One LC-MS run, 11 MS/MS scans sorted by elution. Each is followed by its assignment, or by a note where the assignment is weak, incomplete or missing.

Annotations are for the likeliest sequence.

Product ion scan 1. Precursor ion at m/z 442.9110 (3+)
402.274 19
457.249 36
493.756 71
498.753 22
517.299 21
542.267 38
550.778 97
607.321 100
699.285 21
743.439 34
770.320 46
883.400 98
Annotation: 402.27 -> y4, 517.30 -> y5, 493.76 -> y9++, 550.78 -> y10++, 607.32 -> y11++, 498.75 -> b9++, 542.27 -> y10-NH3++
Hits:
* LLNH(+57.02)GFADAIAK	0.70
* something else	0.30

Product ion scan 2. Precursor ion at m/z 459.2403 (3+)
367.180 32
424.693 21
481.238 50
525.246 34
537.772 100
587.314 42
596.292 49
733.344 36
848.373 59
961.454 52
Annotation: 525.25 -> y4, 596.29 -> y5, 733.34 -> y6, 367.18 -> y6++, 848.37 -> y7, 424.69 -> y7++, 961.45 -> y8, 481.24 -> y8++, 537.77 -> y9++, 587.31 -> y10++
Hits:
* TTVLLDHAGFC(+71.04)K	0.70
* something else	0.30

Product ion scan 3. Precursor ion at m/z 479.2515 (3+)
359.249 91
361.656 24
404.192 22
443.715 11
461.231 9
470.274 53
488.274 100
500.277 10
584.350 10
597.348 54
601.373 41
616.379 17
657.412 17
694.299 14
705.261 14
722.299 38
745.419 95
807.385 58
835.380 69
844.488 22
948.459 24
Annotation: 488.27 -> y4, 601.37 -> y5, 722.30 -> b6, 361.66 -> b6++, 835.38 -> b7, 948.46 -> b8, 470.27 -> y4-H2O, 584.35 -> y5-NH3, 705.26 -> b6-NH3, 694.30 -> a6, 807.39 -> a7
Hits:
* KVEDPELLEAIR, carrying an aluminium ion in place of three protons (+23.958 Da) at an undetermined site	0.40
* something else	0.60

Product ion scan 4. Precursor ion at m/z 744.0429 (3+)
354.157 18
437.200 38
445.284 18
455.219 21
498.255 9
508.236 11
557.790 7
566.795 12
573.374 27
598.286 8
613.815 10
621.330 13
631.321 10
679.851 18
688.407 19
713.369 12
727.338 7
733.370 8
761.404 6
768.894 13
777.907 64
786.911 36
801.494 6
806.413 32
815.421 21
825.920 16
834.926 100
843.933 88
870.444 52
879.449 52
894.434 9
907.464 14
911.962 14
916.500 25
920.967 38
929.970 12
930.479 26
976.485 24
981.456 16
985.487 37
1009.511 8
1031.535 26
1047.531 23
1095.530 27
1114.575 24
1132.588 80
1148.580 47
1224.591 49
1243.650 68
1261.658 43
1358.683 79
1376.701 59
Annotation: none
Hits: unassigned

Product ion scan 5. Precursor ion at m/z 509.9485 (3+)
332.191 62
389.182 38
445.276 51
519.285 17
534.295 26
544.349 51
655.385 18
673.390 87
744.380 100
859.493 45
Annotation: 332.19 -> y3, 445.28 -> y4, 544.35 -> y5, 673.39 -> y6, 859.49 -> y8, 655.39 -> y6-H2O, 534.30 -> y10-H2O++
Hits:
* SIEIPESVEVLGQK	0.90
PTMs: none
Formula: C67H114N16O24
Calculated monoisotopic mass: 1526.8192 Da
Precursor error: +2.9 ppm
Order taken from the database: S1-E6, S7-V8, G12-K14

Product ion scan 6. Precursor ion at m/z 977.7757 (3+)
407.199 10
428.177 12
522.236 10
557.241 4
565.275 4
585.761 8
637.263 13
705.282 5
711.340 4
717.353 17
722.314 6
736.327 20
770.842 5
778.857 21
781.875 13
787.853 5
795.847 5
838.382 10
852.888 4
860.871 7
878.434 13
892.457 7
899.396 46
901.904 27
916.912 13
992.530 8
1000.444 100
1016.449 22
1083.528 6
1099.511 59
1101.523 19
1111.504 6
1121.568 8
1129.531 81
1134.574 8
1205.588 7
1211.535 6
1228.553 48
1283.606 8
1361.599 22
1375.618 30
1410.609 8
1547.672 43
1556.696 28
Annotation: 522.24 -> y4, 637.26 -> y5, 736.33 -> y6, 899.40 -> y7, 1000.44 -> y8, 1099.51 -> y9, 1228.55 -> y10, 1375.62 -> y11, 1547.67 -> y13, 901.90 -> y16++, 1129.53 -> b10, 565.28 -> b10++, 1283.61 -> b12, 1556.70 -> b15, 778.86 -> b15++, 916.91 -> b17++, 1211.54 -> y10-NH3, 428.18 -> int. PGTGD
Hits:
* LPDSFRPSS(+27.99)NPGTGDFEVTYVDDTMR	0.15
* LPDS(+27.99)FRPSSNPGTGDFEVTYVDDTMR	0.10
* LPDSFRPS(+27.99)SNPGTGDFEVTYVDDTMR	0.10
* something else	0.65

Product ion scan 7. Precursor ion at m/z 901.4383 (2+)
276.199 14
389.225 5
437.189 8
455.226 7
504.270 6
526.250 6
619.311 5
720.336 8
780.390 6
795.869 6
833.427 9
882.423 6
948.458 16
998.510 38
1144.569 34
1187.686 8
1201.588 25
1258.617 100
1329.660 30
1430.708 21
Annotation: none
Hits: not identified

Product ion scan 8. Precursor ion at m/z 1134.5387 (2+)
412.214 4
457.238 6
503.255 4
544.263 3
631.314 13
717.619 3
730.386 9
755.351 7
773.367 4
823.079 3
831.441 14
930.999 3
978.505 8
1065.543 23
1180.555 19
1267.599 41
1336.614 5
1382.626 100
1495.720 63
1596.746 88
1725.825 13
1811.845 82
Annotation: 503.26 -> y4, 631.31 -> y5, 730.39 -> y6, 831.44 -> y7, 978.51 -> y8, 1065.54 -> y9, 1180.56 -> y10, 1267.60 -> y11, 1382.63 -> y12, 1495.72 -> y13, 1596.75 -> y14, 1811.85 -> y16, 457.24 -> b4, 544.26 -> b5, 773.37 -> b7, 755.35 -> b7-H2O
Hits:
* VDEISQTIDSDSFTVQNS(+27.99)VR	0.85
* something else	0.15
PTMs: formylation on S18
Formula: C94H150N26O39
Calculated monoisotopic mass: 2267.0553 Da
Precursor error: +3.3 ppm
Order taken from the database: V1-I4, N17-R20

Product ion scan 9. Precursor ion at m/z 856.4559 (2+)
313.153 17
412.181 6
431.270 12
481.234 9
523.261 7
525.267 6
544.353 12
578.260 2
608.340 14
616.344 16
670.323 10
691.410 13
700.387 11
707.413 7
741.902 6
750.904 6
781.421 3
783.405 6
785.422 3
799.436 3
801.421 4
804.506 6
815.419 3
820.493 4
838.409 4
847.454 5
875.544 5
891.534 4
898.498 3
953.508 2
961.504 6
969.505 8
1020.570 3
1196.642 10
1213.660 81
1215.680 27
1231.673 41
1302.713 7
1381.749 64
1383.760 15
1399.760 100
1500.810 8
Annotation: 431.27 -> y4, 544.35 -> y5, 691.41 -> y6, 804.51 -> y7, 875.54 -> y8, 1231.67 -> y11, 616.34 -> y11++, 1302.71 -> y12, 1399.76 -> y13, 700.39 -> y13++, 1500.81 -> y14, 750.90 -> y14++, 799.44 -> y15++, 313.15 -> b3, 481.23 -> b5, 1213.66 -> y11-H2O, 1381.75 -> y13-H2O, 741.90 -> y14-H2O++, 847.45 -> p-H2O++
Hits:
* NPTPAP(+15.99)NEALFLLNGK	0.45
* something else	0.55

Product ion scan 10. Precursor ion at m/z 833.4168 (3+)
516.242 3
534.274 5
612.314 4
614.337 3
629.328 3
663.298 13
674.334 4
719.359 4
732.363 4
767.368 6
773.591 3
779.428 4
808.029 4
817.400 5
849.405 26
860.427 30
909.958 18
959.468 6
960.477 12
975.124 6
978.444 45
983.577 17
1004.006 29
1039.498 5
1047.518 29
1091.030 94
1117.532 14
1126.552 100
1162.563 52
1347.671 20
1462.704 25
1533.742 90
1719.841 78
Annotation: 663.30 -> y5, 849.41 -> y7, 978.44 -> y8, 1162.56 -> y10, 1347.67 -> y11, 674.33 -> y11++, 1462.70 -> y12, 1533.74 -> y13, 767.37 -> y13++, 1719.84 -> y15, 860.43 -> y15++, 909.96 -> y16++, 960.48 -> y17++, 1004.01 -> y18++, 1091.03 -> y20++, 1126.55 -> y21++, 1047.52 -> b20++, 516.24 -> y4-H2O, 1117.53 -> y21-H2O++
Hits:
* VFASSSTVSVADK(+57.02)AIESVEETER	0.75
* something else	0.25

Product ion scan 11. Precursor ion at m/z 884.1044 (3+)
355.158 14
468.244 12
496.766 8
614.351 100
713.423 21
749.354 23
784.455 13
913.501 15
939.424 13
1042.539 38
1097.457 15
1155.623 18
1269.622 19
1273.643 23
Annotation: 614.35 -> y5, 713.42 -> y6, 784.46 -> y7, 913.50 -> y8, 1042.54 -> y9, 1155.62 -> y10, 355.16 -> int. PEQ, 468.24 -> int. PEQL
Hits:
* EEYVEGM(+15.99)LETPTVIEEAVPEQLK at M+1	0.80
* EEYVEGMLETP(+15.99)TVIEEAVPEQLK at M+1	0.10

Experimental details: Species: Arabidopsis thaliana. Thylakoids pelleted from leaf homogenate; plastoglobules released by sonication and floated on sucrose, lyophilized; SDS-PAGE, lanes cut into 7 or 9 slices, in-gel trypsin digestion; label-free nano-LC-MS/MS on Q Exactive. Experimental condition: strain: Col-0; time: 2.5 weeks growth; medium: soil, 16 hour photoperiod. The proteins were cleaved with trypsin. Mass spectrometer used: Q Exactive.